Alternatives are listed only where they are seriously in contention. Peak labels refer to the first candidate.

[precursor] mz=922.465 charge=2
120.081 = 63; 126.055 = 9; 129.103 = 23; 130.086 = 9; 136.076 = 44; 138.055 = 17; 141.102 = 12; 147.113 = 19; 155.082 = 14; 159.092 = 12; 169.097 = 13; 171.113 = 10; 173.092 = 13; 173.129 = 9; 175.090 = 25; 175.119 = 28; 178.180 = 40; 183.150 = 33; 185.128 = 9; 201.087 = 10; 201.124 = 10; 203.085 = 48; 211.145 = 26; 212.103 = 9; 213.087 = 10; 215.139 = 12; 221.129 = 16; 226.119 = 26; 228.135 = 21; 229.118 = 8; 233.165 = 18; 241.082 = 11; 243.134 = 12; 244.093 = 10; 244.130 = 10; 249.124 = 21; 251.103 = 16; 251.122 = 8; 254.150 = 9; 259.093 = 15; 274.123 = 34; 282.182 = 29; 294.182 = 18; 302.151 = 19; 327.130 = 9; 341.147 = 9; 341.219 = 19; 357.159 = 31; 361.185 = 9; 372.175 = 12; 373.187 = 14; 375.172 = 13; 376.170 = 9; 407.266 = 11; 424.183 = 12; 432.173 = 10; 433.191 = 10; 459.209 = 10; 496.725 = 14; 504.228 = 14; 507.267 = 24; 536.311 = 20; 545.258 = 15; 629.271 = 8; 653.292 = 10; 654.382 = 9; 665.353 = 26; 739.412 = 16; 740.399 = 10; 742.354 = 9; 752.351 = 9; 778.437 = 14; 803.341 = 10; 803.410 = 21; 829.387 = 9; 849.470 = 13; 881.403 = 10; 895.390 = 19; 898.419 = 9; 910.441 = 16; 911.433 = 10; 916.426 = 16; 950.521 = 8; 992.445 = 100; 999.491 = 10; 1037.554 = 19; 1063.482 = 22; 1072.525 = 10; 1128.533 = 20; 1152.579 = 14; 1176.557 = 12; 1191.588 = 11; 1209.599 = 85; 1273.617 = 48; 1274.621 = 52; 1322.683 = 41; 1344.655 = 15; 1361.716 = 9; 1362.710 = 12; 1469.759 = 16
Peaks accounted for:
* 147.113 = y1
* 294.182 = y2
* 407.266 = y3
* 536.311 = y4
* 665.353 = y5
* 778.437 = y6
* 849.470 = y7
* 950.521 = y8
* 1037.554 = y9
* 1152.579 = y10
* 1209.599 = y11
* 1322.683 = y12
* 1469.759 = y13
* 203.085 = b2
* 274.123 = b3
* 375.172 = b4
* 129.103 = y1-H2O
* 130.086 = y1-NH3
* 1191.588 = y11-H2O
* 357.159 = b4-H2O
* 504.228 = b5-H2O
* 175.090 = a2
* 226.119 = AAT-H2O internal
* 244.130 = AAT internal
* 372.175 = IQ[Deamidated]E internal
* 120.081 = imm. F
Candidate peptides:
1. MAATFIGN[Deamidated]STAIQ[Deamidated]ELFK (prob. 99%)
Formula: C83H130N18O27S
Theoretical neutral mass: 1842.9074 Da
Intensity explained: 34%
Backbone bonds with an ion: 15 of 16
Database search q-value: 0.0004
Measured neutral mass: 1842.915 Da
Order taken from the database: M1-A2

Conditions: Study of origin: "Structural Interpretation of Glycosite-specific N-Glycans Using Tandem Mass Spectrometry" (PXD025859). Proteins reduced (DTT), alkylated (iodoacetamide), trypsin digested twice, desalted on C18/HLB; intact glycopeptides enriched by Oasis MAX and/or ZIC-HILIC in different orders; some treated with exoglycosidases; LC-MS/MS on Orbitrap Fusion Lumos with stepped collision energy. Sample conditions: organism: Mus musculus; material: brain; treatment: sialidase. The protein sample was treated with trypsin for digestion. MS2 spectra: HCD, acquired on Orbitrap Fusion Lumos.